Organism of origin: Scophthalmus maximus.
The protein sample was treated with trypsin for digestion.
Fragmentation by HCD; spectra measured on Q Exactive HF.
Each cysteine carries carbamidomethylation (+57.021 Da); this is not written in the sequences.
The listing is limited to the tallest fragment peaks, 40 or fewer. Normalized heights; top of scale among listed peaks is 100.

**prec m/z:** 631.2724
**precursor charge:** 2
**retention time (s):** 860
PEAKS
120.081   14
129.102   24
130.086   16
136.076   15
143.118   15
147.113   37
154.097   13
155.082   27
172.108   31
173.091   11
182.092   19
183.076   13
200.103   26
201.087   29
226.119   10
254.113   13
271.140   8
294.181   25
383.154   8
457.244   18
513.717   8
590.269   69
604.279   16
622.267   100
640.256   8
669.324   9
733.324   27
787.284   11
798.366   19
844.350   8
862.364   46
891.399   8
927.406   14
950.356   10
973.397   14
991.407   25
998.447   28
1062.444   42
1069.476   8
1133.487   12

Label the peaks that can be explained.
precursor-H2O^2+ at 622.267; y6 at 862.364; y8 at 1062.444; y1 at 147.113; a2 at 172.108; int. AE at 201.087; y8-CH4SO at 998.447; y5 at 733.324; b2 at 200.103; y7 at 991.407; y2 at 294.181; y1-H2O at 129.102; b2-H2O at 182.092; y6-CH4SO at 798.366; y3 at 457.244; y4 at 604.279; y1-NH3 at 130.086; imm Y at 136.076; imm F at 120.081; y7-H2O at 973.397; y7-CH4SO at 927.406; b3-NH3 at 254.113; b2-NH3 at 183.076; y9 at 1133.487; int. AE-CO at 173.091; b8-H2O at 950.356; y5-CH4SO at 669.324; y6-H2O at 844.350; b4-NH3 at 383.154; b3 at 271.140; y9-CH4SO at 1069.476; b6-H2O at 640.256

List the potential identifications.
#1 QAAEEEM(ox)YFK: near certain